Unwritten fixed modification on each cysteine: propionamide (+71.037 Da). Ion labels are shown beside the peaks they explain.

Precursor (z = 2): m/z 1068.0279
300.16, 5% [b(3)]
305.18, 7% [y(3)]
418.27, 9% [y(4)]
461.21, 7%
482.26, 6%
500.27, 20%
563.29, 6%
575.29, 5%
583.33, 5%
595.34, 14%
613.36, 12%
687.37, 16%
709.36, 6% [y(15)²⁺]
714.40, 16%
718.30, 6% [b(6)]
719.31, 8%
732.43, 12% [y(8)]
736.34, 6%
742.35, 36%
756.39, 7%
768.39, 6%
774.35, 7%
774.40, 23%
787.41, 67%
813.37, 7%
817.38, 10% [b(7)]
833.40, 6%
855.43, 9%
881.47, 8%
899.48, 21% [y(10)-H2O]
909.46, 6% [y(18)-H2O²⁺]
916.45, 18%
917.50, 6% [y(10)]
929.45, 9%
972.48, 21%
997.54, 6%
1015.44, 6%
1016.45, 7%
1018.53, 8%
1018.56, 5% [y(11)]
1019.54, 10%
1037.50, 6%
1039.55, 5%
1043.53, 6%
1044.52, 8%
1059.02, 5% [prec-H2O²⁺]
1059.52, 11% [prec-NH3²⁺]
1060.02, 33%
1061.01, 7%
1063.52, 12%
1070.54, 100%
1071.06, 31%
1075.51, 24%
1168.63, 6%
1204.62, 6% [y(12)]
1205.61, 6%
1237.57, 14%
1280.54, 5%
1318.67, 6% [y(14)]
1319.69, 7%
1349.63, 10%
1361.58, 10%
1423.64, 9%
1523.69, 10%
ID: EIGW[+15.9949]TDVGGWTGQGGSILGTK (doubtful)
Observed mass: 2134.041 Da

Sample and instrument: Taxon: Homo sapiens. Sample conditions: material: cerebral cortex; clinical group: chronic traumatic encephalopathy; extract: sarkosyl-insoluble fraction. Protease for the digest: trypsin. Mass spectrometer: timsTOF Pro.